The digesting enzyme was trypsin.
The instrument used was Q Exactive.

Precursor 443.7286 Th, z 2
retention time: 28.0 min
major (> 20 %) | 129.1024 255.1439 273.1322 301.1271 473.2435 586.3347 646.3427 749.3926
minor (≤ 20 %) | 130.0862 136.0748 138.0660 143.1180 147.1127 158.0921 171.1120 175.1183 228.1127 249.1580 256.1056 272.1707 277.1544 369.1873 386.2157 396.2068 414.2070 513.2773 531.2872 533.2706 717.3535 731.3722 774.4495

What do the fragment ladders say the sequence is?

From precursor m/z 443.7286 and charge 2+, the neutral mass comes to 885.443 Da.

y ladder, read from the C-terminal end, beginning with water plus a proton (19.018):
y1 175.1183: +156.1005 = R
y2 272.1707: +97.0524 = P
y3 386.2157: +114.0450 = N
y4 473.2435: +87.0278 = S
y5 586.3347: +113.0912 = L/I
y6 749.3926: +163.0579 = Y
End of the y ladder to MH+: 137.06 = H

Reading from the N-terminal end, the b series starts at a proton (1.007):
b2 301.1271: +300.1198 = possibly H + Y, or N + W
b3 414.2070: +113.0799 = L/I

HYISNPR matches; calculated mass 885.446 Da. These steps cannot tell L from I.

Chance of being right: 99%
Assignments:
- y1, 175.1183
- y2, 272.1707
- y3, 386.2157
- y4, 473.2435
- y5, 586.3347
- y6, 749.3926
- b2, 301.1271
- b3, 414.2070
- y1-NH3, 158.0921
- y2-NH3, 255.1439
- y3-NH3, 369.1873
- y6-H2O, 731.3722
- b3-H2O, 396.2068
- a2, 273.1322
- internal YI-CO, 249.1580
- internal YI, 277.1544
- immonium Y, 136.0748